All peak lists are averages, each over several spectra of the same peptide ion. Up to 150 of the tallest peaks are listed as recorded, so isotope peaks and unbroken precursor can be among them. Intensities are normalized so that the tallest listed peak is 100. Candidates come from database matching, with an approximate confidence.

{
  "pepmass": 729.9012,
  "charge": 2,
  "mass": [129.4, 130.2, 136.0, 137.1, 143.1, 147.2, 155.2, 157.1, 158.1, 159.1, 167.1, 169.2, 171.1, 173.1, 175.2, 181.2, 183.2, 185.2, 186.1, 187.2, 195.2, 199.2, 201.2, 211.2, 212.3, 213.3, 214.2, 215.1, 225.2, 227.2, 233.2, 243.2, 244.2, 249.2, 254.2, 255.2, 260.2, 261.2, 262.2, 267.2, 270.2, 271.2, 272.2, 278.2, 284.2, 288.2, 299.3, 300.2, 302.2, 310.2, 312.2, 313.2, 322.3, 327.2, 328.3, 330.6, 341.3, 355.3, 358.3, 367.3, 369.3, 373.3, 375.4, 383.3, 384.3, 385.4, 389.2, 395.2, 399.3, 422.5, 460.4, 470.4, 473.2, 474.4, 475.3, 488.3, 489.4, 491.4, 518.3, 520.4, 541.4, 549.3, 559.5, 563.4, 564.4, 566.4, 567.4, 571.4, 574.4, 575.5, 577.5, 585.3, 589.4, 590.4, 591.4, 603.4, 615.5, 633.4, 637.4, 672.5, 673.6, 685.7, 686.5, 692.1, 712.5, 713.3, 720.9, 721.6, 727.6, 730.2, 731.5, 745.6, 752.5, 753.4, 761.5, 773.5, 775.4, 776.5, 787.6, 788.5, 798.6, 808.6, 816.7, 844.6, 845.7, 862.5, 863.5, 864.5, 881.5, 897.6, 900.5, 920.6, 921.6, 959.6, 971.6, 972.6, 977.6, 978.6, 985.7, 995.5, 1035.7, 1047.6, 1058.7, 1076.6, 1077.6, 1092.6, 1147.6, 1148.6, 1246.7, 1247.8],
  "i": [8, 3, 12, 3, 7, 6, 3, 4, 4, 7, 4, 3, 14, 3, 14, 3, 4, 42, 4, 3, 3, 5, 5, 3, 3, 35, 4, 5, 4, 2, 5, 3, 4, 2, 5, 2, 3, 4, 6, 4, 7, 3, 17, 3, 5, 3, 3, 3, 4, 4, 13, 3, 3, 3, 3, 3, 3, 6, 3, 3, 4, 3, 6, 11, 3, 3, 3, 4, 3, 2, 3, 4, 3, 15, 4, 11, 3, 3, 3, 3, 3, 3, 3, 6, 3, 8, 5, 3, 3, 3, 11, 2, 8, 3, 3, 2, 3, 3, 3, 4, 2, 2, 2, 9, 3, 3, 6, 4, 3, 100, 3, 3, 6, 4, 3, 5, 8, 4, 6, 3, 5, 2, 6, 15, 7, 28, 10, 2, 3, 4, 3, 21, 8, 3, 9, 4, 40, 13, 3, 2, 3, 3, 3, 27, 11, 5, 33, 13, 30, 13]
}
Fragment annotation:
175.2 → y1 +R
262.2 → y2 +S
375.4 → y3 +L
474.4 → y4 +V
589.4 → y5 +D
775.4 → y6 +W
862.5 → y7 +S
977.6 → y8 +D
1076.6 → y9 +V
1147.6 → y10 +A
574.4 → y10++
1246.7 → y11 +V
213.3 → b2 +IV
312.2 → b3 +V
383.3 → b4 +A
985.7 → b9
157.1 → y1-H2O
158.1 → y1-NH3
244.2 → y2-H2O
358.3 → y3-NH3
571.4 → y5-H2O
959.6 → y8-H2O
1058.7 → y9-H2O
195.2 → b2-H2O
185.2 → a2
355.3 → a4
720.9 → precursor-H2O++
159.1 → imm W
384.3 → b4 isotope
475.3 → y4 isotope
590.4 → y5 isotope
776.5 → y6 isotope
863.5 → y7 isotope
978.6 → y8 isotope
1077.6 → y9 isotope
1148.6 → y10 isotope
1247.8 → y11 isotope
Rank 1: IVVAVDSWDVLSR
Match confidence: 99%
Calculated mass: 1457.7878 Da
Matched intensity: 43%
Bond coverage: 11 of 12
Stretches of unproven order: I1-V2

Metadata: Sample species: Zea mays. The data were collected using HCD fragmentation. Expect fragment mass errors of up to 0.5 m/z.